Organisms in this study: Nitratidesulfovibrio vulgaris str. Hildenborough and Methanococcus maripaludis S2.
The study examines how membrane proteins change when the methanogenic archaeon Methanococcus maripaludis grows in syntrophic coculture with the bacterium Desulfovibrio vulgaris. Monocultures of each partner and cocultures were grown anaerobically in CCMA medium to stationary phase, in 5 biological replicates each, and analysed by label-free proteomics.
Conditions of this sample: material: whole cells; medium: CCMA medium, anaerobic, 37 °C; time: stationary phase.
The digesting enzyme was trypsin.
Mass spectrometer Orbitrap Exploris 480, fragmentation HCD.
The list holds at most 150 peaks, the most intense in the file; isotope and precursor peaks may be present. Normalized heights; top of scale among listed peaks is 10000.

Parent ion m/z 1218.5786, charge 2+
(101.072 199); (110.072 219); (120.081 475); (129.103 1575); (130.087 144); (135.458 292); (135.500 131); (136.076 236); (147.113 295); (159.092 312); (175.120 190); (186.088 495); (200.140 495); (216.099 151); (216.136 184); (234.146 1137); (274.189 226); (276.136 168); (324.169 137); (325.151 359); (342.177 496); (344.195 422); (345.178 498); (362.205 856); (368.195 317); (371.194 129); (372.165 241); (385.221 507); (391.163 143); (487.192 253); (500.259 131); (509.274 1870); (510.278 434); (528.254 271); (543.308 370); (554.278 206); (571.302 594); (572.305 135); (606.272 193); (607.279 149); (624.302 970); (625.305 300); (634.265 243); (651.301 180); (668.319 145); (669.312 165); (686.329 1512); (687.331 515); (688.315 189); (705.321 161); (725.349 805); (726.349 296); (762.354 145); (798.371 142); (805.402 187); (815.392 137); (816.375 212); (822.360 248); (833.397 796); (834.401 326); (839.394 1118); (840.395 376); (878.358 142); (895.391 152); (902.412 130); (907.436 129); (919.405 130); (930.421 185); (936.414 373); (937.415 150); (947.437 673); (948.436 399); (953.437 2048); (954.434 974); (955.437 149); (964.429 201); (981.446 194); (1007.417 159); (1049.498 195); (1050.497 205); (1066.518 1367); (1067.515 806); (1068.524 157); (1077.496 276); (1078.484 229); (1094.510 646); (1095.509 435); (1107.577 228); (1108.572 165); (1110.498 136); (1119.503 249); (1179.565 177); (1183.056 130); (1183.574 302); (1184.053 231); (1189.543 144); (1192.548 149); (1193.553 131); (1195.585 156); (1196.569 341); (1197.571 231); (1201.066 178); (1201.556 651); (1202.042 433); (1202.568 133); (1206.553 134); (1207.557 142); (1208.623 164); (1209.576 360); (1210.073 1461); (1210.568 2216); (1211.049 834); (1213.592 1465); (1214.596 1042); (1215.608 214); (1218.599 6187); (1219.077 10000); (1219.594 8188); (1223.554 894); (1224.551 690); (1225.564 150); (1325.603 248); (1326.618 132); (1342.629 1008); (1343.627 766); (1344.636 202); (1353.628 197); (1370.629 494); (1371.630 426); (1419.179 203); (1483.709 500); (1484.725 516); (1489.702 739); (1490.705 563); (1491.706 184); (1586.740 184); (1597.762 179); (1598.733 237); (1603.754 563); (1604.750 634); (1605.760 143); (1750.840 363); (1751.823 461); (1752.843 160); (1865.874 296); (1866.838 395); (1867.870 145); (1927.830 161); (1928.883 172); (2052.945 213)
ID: AKGQWDFNFEFLNNTDFQSK, 0.99
Elemental formula: C112H154N28O34; Monoisotopic mass: 2435.1182 Da; Precursor mass error: +10.0 ppm; Matched intensity: 51%; Bonds covered: 18 of 19; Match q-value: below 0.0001; Protein: Porin (DVU_0799, Q72DY0); Residues: 28-47; Protein's organism: Nitratidesulfovibrio vulgaris; Precursor neutral mass: 2435.143 Da; Residues whose order the peaks leave open: G3-Q4
Fragment annotation: y1 at 147.11; y2 at 234.15; y3 at 362.21; y4 at 509.27; y5 at 624.30; y6 at 725.35; y7 at 839.39; y8 at 953.44; y9 at 1066.52; y10 at 1213.59; y11 at 1342.63; y12 at 1489.70; y13 at 1603.75; y19^2+ at 1183.06; b2 at 200.14; b4 at 385.22; b5 at 571.30; b6 at 686.33; b7 at 833.40; b8 at 947.44; b9 at 1094.51; b10 at 1223.55; b11 at 1370.63; b12 at 1483.71; b13 at 1597.76; y1-H2O at 129.10; y1-NH3 at 130.09; y2-H2O at 216.14; y3-H2O at 344.20; y3-NH3 at 345.18; y7-NH3 at 822.36; y8-NH3 at 936.41; y9-NH3 at 1049.50; y10-H2O at 1195.59; y10-NH3 at 1196.57; y11-NH3 at 1325.60; y18-NH3^2+ at 1110.50; b4-NH3 at 368.20; b5-NH3 at 554.28; b6-H2O at 668.32; b7-H2O at 815.39; b7-NH3 at 816.38; b8-NH3 at 930.42; a5 at 543.31; a7 at 805.40; prec-H2O^2+ at 1209.58; GQ internal at 186.09; NT internal at 216.10; FQ internal at 276.14; LNN internal at 342.18; NFE internal at 391.16; GQWD internal at 487.19; imm Q at 101.07; imm F at 120.08; imm W at 159.09; y4 iso1 at 510.28; b5 iso1 at 572.31; y5 iso1 at 625.31; b6 iso1 at 687.33; y6 iso1 at 726.35; b7 iso1 at 834.40; y7 iso1 at 840.40; y8-NH3 iso1 at 937.42; b8 iso1 at 948.44; y8 iso1 at 954.43; y8 iso2 at 955.44; y9-NH3 iso1 at 1050.50; y9 iso1 at 1067.52; y9 iso2 at 1068.52; b9 iso1 at 1095.51; y10-NH3 iso1 at 1197.57; y10 iso1 at 1214.60; y10 iso2 at 1215.61; b10 iso1 at 1224.55; b10 iso2 at 1225.56; y11-NH3 iso1 at 1326.62; y11 iso1 at 1343.63; y11 iso2 at 1344.64; b11 iso1 at 1371.63; b12 iso1 at 1484.73; y12 iso1 at 1490.71; y12 iso2 at 1491.71; y13 iso1 at 1604.75; y13 iso2 at 1605.76